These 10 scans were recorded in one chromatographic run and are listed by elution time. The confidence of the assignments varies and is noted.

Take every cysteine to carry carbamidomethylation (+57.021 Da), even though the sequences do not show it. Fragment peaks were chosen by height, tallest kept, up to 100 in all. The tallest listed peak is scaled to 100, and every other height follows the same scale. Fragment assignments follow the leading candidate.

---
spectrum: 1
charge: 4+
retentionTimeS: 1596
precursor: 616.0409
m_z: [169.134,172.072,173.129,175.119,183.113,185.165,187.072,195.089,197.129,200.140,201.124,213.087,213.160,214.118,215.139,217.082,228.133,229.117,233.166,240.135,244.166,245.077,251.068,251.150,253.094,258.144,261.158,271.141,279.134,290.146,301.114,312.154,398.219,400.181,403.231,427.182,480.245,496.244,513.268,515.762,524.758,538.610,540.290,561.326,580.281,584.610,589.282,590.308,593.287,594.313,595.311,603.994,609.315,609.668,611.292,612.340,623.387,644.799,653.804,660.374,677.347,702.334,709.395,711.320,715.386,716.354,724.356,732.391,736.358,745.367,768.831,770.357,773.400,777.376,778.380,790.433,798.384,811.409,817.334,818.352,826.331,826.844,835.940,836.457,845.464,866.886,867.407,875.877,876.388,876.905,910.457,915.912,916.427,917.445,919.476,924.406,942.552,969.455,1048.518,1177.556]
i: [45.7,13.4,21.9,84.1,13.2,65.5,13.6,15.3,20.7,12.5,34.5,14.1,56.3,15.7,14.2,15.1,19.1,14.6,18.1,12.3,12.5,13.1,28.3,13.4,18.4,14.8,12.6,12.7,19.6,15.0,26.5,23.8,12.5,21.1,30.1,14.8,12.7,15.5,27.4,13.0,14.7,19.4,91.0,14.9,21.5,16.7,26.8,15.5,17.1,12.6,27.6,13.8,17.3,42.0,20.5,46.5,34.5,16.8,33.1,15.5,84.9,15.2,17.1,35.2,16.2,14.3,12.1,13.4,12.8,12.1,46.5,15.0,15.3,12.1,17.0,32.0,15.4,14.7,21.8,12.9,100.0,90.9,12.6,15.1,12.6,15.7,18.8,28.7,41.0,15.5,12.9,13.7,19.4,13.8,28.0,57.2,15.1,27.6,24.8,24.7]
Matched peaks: 169.134 is int. PV-CO, 172.072 is int. NG, 175.119 is y1, 185.165 is a2, 187.072 is int. GE, 197.129 is int. PV, 201.124 is int. LD-CO, 213.160 is b2, 214.118 is int. VN, 217.082 is int. DE-CO, 229.117 is int. LD, 245.077 is int. DE, 251.150 is int. LH, 271.141 is int. VNG, 290.146 is y2, 301.114 is int. NGE, 312.154 is int. PVD, 400.181 is int. VNGE, 403.231 is y3, 427.182 is int. PVDD, 515.762 is y8-H2O++, 524.758 is y8++, 540.290 is y4, 580.281 is y9-H2O++, 589.282 is y9++, 595.311 is b6-NH3, 612.340 is b6, 644.799 is y10-H2O++, 653.804 is y10++, 677.347 is y5, 709.395 is b7, 711.320 is y11++, 768.831 is y12++, 773.400 is y6-NH3, 790.433 is y6, 817.334 is y13-H2O++, 866.886 is y14-H2O++, 875.877 is y14++, 919.476 is y7, 924.406 is y15++, 1048.518 is y8, 1177.556 is y9
Best match: VLVNGEPVDDDEEEELHHLDR picked at isotope +2
ID confidence: 0.98

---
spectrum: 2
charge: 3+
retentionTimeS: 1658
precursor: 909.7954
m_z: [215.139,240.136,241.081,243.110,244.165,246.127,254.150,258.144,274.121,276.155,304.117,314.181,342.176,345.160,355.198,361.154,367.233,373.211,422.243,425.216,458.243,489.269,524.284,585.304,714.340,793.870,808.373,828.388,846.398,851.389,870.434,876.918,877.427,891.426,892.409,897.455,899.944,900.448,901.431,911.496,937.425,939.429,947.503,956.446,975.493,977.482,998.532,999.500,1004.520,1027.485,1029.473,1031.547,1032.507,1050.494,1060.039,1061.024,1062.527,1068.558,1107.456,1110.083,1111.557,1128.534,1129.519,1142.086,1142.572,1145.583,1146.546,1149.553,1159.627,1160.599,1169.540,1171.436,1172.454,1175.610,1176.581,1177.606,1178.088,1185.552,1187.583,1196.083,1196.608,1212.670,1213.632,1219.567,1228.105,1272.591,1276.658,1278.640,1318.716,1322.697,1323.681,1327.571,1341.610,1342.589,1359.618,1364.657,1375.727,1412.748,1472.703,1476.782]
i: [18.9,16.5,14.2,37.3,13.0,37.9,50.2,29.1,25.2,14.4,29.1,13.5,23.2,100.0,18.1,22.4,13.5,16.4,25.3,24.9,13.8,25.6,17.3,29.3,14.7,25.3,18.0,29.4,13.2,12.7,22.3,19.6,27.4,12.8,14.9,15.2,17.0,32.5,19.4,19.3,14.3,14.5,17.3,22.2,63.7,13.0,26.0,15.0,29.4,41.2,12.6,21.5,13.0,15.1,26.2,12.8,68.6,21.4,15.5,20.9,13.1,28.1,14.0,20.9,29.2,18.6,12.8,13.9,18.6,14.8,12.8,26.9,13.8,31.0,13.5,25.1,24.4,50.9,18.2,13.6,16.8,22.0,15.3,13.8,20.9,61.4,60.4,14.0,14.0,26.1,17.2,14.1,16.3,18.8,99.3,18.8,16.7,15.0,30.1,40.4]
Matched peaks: 244.165 is a3, 254.150 is b3-H2O, 258.144 is y2-H2O, 276.155 is y2, 355.198 is b4-H2O, 373.211 is b4, 489.269 is y4, 870.434 is b9-CH4SO, 947.503 is y16++, 1004.520 is y17++, 1031.547 is y9, 1060.039 is y18-NH3++, 1061.024 is b19-H2O++, 1068.558 is y18++, 1142.086 is y19++, 1145.583 is y20-CH4SO++, 1159.627 is y10, 1176.581 is b21++, 1177.606 is y20++, 1228.105 is y21++, 1322.697 is y11
Best match: ASITAM[Oxidation]QNTTQQIYKDQSLVNVEK picked at isotope +1
ID confidence: 0.99

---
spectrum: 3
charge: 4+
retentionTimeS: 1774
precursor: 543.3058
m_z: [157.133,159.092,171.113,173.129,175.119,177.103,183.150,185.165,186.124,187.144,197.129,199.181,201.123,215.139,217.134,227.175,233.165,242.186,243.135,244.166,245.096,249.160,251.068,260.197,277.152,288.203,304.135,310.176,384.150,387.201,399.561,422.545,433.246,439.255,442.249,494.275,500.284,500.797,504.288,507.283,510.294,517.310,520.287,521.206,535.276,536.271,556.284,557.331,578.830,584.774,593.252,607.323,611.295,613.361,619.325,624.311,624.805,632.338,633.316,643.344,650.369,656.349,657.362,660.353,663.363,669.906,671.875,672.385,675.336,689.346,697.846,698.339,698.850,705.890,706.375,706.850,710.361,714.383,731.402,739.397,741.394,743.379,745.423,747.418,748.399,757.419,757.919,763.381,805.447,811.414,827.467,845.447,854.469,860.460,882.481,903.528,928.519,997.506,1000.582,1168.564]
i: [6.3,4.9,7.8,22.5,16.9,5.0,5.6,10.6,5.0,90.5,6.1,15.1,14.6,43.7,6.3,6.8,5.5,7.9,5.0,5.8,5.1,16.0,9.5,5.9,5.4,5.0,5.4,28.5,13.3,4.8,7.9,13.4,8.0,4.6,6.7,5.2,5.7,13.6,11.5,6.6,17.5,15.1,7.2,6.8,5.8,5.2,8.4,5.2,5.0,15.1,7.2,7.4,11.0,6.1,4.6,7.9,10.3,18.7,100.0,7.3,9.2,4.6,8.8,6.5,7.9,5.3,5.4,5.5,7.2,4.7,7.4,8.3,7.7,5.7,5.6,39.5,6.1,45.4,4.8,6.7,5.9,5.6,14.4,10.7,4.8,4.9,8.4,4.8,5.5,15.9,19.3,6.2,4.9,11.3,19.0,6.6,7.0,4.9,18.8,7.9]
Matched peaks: 242.186 is b2, 310.176 is y2, 510.294 is y4, 643.344 is y11++, 657.362 is y5, 663.363 is b12-NH3++, 671.875 is b12++, 714.383 is y6, 739.397 is b7-NH3, 827.467 is y7, 928.519 is y8
Best match: KLKAEEGKPM[Oxidation]LTIGFSIYK picked at isotope +1
ID confidence: 0.85

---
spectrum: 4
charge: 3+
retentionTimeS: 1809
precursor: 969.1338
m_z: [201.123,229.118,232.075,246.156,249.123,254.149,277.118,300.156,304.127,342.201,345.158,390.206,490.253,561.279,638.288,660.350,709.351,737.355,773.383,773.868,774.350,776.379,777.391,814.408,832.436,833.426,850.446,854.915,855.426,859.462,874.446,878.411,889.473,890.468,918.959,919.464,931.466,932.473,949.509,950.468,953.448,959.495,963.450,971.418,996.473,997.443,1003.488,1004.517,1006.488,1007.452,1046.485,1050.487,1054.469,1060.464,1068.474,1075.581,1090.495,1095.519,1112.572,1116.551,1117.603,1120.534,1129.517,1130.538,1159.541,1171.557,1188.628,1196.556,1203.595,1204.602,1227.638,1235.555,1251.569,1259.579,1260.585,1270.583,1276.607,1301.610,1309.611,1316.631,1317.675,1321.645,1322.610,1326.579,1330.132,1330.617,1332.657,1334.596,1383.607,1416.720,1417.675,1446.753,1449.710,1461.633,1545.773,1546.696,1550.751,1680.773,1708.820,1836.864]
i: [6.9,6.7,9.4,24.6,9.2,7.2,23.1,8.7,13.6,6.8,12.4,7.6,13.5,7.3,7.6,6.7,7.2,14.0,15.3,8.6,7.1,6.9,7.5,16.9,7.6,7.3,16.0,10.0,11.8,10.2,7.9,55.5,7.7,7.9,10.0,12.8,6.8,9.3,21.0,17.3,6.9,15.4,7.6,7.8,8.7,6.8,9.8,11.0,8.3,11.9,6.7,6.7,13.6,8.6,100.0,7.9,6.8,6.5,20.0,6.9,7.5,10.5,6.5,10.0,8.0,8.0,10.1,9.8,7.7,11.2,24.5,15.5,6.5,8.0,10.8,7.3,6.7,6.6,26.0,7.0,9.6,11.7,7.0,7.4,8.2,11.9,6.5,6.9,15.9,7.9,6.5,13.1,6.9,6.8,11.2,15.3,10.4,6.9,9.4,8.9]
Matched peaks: 246.156 is y2, 638.288 is y5, 773.383 is b13++, 854.915 is b14++, 918.959 is b15++, 919.464 is b15++ 13C, 971.418 is y8, 1046.485 is y17++, 1068.474 is y9, 1196.556 is y10, 1309.611 is y21++, 1330.132 is b22++, 1416.720 is b12, 1545.773 is b13, 1708.820 is b14
Best match: TGKPICRPLFMDEYKPGEFYNDAR picked at isotope +1
ID confidence: 0.90

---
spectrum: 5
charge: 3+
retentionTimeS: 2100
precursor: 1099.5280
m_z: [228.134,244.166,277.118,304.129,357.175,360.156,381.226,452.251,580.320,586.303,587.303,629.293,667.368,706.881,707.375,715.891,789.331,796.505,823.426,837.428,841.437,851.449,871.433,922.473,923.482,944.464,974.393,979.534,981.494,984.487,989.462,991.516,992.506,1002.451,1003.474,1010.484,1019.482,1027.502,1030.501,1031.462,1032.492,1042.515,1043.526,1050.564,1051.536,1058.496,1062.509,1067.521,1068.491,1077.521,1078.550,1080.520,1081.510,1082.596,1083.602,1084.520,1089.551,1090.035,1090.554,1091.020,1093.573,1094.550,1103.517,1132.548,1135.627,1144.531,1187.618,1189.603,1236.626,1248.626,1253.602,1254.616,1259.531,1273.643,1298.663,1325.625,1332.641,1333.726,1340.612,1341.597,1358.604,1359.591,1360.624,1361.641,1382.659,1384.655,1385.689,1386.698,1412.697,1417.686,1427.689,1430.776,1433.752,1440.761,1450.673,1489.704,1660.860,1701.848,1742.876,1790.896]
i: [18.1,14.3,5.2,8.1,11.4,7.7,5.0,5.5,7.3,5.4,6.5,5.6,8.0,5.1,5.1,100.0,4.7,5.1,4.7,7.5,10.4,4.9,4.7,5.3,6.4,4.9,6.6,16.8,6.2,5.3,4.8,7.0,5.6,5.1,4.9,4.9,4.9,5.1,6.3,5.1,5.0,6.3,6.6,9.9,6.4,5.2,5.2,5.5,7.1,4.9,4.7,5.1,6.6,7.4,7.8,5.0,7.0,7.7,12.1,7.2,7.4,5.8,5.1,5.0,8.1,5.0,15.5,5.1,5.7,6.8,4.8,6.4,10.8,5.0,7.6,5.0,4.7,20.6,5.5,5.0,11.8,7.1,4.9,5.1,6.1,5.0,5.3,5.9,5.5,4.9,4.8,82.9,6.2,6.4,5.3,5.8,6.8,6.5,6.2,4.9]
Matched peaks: 228.134 is b2, 244.166 is y2, 277.118 is int. FE, 357.175 is b3, 381.226 is y3, 452.251 is int. PPTGV, 580.320 is y5, 629.293 is b6, 667.368 is y13++, 706.881 is y14-H2O++, 707.375 is y14-NH3++, 715.891 is y14++, 974.393 is b10, 979.534 is y9, 1067.521 is y20-NH3++, 1135.627 is y11, 1187.618 is y23-H2O++, 1259.531 is b13, 1333.726 is y13, 1358.604 is b14, 1417.686 is y28-NH3++, 1430.776 is y14, 1660.860 is y16
Best match: NLESGQCGGAGLDVFETEPPTGVSAQLAQHPK picked at isotope +2
ID confidence: 0.90

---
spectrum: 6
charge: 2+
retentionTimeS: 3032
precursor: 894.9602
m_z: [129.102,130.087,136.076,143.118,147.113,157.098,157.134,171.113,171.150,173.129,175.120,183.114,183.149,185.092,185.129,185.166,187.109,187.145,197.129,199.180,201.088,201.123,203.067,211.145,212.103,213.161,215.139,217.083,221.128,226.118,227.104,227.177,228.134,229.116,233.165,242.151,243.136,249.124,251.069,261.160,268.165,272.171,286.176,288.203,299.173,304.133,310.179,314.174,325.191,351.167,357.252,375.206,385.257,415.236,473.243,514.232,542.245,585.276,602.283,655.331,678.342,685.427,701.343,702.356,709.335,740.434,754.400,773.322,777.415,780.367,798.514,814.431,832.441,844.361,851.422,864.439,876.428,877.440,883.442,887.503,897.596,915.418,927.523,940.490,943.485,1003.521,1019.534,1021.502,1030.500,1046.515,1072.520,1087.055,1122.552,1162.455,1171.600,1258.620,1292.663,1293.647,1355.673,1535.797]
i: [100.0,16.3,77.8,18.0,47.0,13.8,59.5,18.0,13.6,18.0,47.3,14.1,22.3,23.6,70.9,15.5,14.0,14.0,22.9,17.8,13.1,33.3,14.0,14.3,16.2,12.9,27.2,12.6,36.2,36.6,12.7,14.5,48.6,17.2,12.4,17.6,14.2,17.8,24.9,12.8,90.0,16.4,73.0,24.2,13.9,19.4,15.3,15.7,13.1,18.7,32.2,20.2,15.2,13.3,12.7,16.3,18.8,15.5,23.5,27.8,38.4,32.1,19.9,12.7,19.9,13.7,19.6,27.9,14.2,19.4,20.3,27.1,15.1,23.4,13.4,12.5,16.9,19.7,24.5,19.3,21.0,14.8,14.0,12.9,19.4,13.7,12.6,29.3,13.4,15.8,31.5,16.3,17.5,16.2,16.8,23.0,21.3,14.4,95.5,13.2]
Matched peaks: 129.102 is y1-H2O, 130.087 is y1-NH3, 136.076 is immonium Y, 147.113 is y1, 157.134 is a2, 185.129 is b2, 268.165 is b3-H2O, 286.176 is b3, 310.179 is y2, 415.236 is b4-H2O, 473.243 is y3, 542.245 is int. PSVEE, 602.283 is y4, 655.331 is int. PSVEEL, 678.342 is y11++, 701.343 is y5, 814.431 is y6, 943.485 is y7, 1072.520 is y8, 1171.600 is y9, 1258.620 is y10, 1355.673 is y11
Best match: AITFPSVEELVEYYK picked at isotope +1
ID confidence: 0.99

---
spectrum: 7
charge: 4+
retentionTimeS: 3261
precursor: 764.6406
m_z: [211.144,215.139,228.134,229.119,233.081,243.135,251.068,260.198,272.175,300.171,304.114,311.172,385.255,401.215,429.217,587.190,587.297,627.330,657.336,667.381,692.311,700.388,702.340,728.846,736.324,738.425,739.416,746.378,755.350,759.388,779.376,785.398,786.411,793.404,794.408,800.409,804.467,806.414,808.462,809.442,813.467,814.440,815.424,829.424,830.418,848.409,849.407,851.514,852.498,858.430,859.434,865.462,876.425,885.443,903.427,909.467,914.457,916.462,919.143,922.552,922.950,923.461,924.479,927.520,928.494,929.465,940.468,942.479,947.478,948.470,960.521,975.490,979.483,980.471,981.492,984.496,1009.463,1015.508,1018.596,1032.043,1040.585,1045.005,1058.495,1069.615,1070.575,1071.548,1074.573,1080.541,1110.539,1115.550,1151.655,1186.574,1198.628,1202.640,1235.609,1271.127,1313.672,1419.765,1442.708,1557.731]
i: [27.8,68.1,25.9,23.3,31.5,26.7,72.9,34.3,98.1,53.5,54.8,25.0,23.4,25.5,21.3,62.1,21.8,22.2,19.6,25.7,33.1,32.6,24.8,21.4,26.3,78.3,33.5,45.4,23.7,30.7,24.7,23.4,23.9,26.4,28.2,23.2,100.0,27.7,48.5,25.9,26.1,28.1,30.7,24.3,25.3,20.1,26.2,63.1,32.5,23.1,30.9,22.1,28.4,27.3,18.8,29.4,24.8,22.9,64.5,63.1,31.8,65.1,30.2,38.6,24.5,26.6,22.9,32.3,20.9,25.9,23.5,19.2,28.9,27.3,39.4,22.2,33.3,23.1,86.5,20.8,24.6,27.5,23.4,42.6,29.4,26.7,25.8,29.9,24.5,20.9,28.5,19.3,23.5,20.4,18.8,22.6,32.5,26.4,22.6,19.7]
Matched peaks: 260.198 is y2, 272.175 is a2, 300.171 is b2, 401.215 is b3, 657.336 is y11++, 667.381 is y5, 738.425 is y6, 779.376 is y13++, 851.514 is y7, 885.443 is y23+++, 919.143 is y24+++, 922.552 is y8, 928.494 is b8, 1058.495 is b18-NH3++, 1069.615 is y9, 1235.609 is y21++, 1271.127 is y22++, 1313.672 is y11, 1442.708 is y12, 1557.731 is y13
Best match: IWTLADIDRDGKLDEDEFALAMYLIK picked at isotope +1
ID confidence: 0.65
Close rivals: IWTLADIDR[Deamidated]DGKLDEDEFALAMYLIK, probability 0.25

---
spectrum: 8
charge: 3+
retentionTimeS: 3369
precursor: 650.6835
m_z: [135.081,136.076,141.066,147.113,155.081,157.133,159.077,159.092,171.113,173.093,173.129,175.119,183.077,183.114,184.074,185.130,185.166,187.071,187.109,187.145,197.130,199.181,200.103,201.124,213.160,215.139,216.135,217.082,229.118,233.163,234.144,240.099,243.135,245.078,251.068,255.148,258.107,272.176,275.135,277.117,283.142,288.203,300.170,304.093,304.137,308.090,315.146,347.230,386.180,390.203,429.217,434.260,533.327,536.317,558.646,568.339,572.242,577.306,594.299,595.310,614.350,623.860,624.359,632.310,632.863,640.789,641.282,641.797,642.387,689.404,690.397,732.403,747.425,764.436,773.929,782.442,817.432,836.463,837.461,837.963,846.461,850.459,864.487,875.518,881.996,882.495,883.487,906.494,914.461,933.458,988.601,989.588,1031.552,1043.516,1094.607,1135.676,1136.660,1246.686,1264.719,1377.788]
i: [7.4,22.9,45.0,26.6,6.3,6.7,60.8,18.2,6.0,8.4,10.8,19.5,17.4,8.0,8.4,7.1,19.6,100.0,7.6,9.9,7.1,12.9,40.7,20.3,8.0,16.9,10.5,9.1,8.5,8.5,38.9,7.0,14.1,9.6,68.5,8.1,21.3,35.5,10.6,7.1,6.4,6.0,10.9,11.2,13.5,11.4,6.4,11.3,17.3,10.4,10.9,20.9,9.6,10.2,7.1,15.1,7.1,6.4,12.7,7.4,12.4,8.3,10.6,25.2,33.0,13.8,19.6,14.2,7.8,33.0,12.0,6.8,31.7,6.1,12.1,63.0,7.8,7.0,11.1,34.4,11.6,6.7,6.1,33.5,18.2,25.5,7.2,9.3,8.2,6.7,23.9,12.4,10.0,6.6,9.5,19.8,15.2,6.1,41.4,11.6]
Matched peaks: 147.113 is y1, 159.077 is a2, 159.092 is immonium W, 173.129 is int. SL-CO, 183.114 is int. SL-H2O, 187.071 is b2, 187.109 is int. VS, 200.103 is int. AQ, 201.124 is int. SL, 215.139 is int. IE-CO, 216.135 is y2-H2O, 234.144 is y2, 240.099 is b3-H2O, 243.135 is int. IE, 258.107 is b3, 272.176 is int. WI-CO, 277.117 is int. EF, 300.170 is int. WI, 315.146 is int. QW, 347.230 is y3, 386.180 is int. AQW, 390.203 is int. IEF, 434.260 is y4, 533.327 is y5, 568.339 is y10++, 572.242 is b5, 623.860 is y11-H2O++, 624.359 is y11-NH3++, 632.863 is y11++, 689.404 is y12++, 747.425 is y7, 773.929 is y13-NH3++, 782.442 is y13++, 837.461 is y14-H2O++, 837.963 is y14-NH3++, 846.461 is y14++, 875.518 is y8, 881.996 is y15++, 882.495 is y15++ 13C, 988.601 is y9, 1135.676 is y10, 1246.686 is y11-H2O, 1264.719 is y11, 1377.788 is y12
Best match: GEAQWIEFLKDVVSLSK picked at isotope +1
ID confidence: 0.99

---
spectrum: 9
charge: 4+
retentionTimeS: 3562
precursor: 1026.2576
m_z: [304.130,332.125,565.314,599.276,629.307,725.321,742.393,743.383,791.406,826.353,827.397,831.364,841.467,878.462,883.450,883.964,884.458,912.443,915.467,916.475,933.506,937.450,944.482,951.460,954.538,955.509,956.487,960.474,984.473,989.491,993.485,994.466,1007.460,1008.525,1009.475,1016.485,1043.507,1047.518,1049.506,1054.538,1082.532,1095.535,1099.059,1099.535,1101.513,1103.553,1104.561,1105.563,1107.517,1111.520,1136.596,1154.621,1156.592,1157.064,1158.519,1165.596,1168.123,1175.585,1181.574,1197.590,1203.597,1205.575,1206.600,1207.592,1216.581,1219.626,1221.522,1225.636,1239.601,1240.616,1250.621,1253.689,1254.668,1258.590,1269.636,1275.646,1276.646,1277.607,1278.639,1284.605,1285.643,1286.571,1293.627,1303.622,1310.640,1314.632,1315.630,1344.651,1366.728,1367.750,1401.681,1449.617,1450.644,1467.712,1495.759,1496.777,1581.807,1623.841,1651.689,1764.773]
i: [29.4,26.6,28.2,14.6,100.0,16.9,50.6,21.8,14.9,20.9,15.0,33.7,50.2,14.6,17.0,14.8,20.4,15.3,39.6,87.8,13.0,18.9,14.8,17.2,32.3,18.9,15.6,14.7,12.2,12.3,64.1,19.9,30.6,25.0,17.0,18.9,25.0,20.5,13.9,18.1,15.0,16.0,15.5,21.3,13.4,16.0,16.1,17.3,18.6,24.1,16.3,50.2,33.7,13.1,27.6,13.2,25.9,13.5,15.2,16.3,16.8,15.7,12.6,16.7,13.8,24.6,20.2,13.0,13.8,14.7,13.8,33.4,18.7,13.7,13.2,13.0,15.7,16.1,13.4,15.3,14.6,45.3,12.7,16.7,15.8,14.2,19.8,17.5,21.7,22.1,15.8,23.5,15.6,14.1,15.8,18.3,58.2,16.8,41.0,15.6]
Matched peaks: 304.130 is a3, 332.125 is b3, 629.307 is y5, 725.321 is b12++, 742.393 is y6, 826.353 is b14++, 831.364 is b7, 841.467 is y7, 954.538 is y8, 1054.538 is y18++, 1136.596 is y10-H2O, 1154.621 is y10, 1158.519 is b10, 1168.123 is y21++, 1253.689 is y11, 1286.571 is b11, 1449.617 is b12, 1651.689 is b14, 1764.773 is b15
Best match: AMEVDERPTEQYSDIGGLDQQIQELVEAIVLPM[Oxidation]THK picked at isotope +3
ID confidence: 0.80

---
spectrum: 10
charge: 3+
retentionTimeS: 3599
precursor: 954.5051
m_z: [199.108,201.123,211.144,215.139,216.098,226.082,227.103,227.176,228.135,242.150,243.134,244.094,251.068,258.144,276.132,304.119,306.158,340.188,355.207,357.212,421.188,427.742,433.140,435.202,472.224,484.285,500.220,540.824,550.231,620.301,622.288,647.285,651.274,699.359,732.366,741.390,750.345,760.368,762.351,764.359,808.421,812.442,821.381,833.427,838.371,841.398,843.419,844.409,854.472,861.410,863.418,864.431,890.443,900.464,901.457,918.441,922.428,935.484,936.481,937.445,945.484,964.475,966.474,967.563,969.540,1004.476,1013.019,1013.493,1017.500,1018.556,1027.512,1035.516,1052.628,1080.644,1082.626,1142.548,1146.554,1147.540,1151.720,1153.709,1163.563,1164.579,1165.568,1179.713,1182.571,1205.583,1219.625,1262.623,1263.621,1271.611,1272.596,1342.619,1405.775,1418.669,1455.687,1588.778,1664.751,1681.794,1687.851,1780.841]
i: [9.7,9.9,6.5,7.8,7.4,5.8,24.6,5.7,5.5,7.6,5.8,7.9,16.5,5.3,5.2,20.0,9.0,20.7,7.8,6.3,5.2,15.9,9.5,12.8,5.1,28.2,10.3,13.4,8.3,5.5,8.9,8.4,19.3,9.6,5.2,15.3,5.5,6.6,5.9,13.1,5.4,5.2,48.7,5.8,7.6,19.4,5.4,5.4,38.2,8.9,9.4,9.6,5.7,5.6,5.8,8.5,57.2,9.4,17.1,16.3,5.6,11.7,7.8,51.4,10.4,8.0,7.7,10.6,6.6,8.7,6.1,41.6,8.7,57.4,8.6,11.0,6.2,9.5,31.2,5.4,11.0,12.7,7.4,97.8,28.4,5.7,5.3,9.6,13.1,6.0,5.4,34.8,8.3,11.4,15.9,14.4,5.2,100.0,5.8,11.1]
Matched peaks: 199.108 is int. PE-CO, 211.144 is int. IP, 215.139 is int. LT, 227.103 is int. PE, 227.176 is int. LL, 243.134 is int. EL, 306.158 is y2, 340.188 is int. PEL, 421.188 is int. LCF, 427.742 is b8++, 435.202 is y3, 484.285 is b9++, 500.220 is int. PELC, 540.824 is b10++, 550.231 is y4, 647.285 is int. PELCF, 651.274 is y5, 741.390 is b7, 760.368 is int. PELCFL, 764.359 is y6, 821.381 is y7, 841.398 is y14++, 854.472 is b8, 922.428 is y8, 967.563 is b9, 1017.500 is y9-H2O, 1035.516 is y9, 1080.644 is b10, 1151.720 is a11, 1164.579 is y10-H2O, 1165.568 is y10-NH3, 1179.713 is b11, 1182.571 is y10, 1342.619 is y11, 1455.687 is y12, 1664.751 is y14-NH3, 1681.794 is y14, 1780.841 is y15
Best match: TRIPSGELLLVPELCFLTGLTDEMR picked at isotope +1
ID confidence: 0.99

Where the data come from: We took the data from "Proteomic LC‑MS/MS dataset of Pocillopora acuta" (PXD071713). The sample was obtained from Pocillopora acuta. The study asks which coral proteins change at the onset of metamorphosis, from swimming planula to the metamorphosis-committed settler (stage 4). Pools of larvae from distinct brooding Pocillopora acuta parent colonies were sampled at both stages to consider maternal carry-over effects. The proteins had been digested by trypsin. Instrument and fragmentation method: Q Exactive HF, HCD.